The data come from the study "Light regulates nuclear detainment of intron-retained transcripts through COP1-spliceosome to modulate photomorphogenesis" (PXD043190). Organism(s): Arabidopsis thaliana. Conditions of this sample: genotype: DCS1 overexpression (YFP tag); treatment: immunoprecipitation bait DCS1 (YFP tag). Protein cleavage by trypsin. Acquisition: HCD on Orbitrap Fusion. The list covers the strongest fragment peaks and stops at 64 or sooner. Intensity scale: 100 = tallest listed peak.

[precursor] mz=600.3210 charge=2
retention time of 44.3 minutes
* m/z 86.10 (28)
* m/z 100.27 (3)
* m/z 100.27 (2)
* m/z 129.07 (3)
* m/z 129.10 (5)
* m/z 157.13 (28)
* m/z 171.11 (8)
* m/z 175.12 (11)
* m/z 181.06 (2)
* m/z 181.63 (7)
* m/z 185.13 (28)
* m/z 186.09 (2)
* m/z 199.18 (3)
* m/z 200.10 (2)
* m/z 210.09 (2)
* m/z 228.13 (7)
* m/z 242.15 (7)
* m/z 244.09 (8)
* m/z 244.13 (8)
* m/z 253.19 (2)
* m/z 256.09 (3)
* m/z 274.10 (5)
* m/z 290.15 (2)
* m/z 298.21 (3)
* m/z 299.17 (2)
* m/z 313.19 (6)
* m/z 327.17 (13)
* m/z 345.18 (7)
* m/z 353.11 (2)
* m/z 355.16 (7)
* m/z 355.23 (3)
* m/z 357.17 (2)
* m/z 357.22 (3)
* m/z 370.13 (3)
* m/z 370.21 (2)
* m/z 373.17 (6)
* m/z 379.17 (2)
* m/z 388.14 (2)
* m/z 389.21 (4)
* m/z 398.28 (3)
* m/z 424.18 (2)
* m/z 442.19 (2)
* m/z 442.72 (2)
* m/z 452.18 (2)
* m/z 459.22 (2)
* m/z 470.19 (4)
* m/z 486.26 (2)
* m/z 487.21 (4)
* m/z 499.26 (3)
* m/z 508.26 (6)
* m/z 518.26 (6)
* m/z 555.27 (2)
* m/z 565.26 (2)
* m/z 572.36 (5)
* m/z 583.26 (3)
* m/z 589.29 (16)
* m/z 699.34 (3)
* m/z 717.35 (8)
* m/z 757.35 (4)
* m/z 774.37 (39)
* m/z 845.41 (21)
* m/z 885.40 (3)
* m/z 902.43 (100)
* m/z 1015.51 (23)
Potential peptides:
* ALIGAGQAEVDR 0.99
Mods: none | Elemental formula: C50H86N16O18 | Calculated mass: 1198.6306 Da | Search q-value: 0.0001 | Neutral mass: 1198.627 Da | Specificity: one end was not made by the enzyme | Order not fixed by the main ion series: A1-L2
Annotated peaks:
902.43: y(9)
774.37: y(7)
185.13: b(2)
157.13: a(2)
86.10: Imm-L/I
1015.51: y(10)
845.41: y(8)
589.29: y(5)
175.12: y(1)
171.11: internal IG
717.35: y(6)
242.15: internal IGA
518.26: y(4)
508.26: y(10) 2+
389.21: y(3)
757.35: y(7)-NH3
885.40: y(9)-NH3
499.26: y(10)-H2O 2+
298.21: b(3)
699.34: y(6)-H2O
355.23: b(4)
129.07: internal GA
290.15: y(2)
186.09: internal GQ
379.17: y(7)-NH3 2+
200.10: internal QA
442.72: y(9)-H2O 2+
299.17: internal IGAG